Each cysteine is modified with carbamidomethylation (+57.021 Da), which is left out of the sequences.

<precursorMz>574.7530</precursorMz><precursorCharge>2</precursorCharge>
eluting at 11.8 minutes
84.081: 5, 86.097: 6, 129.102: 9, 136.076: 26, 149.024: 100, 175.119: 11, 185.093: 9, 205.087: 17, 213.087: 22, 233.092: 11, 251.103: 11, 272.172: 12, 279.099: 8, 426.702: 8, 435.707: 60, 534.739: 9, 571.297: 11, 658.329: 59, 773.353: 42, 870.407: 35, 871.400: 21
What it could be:
1. YDPDSGQNPR - 0.99
Formula: C47H69N15O19; Matched intensity: 64%; Backbone bonds with an ion: 6 of 9; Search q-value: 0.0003; Measured neutral mass: 1147.491 Da; Order taken from the database: Y1-D2, G6-N8
Matched peaks:
m/z 435.707: y8 2+
m/z 658.329: y6
m/z 773.353: y7
m/z 870.407: y8
m/z 136.076: imm Y
m/z 213.087: int. DP
m/z 272.172: y2
m/z 571.297: y5
m/z 251.103: a2
m/z 175.119: y1
m/z 185.093: int. DP-CO
m/z 279.099: b2
m/z 426.702: y8-H2O 2+

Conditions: The proteins were cleaved with trypsin. Tandem mass spectra were obtained on Q Exactive HF.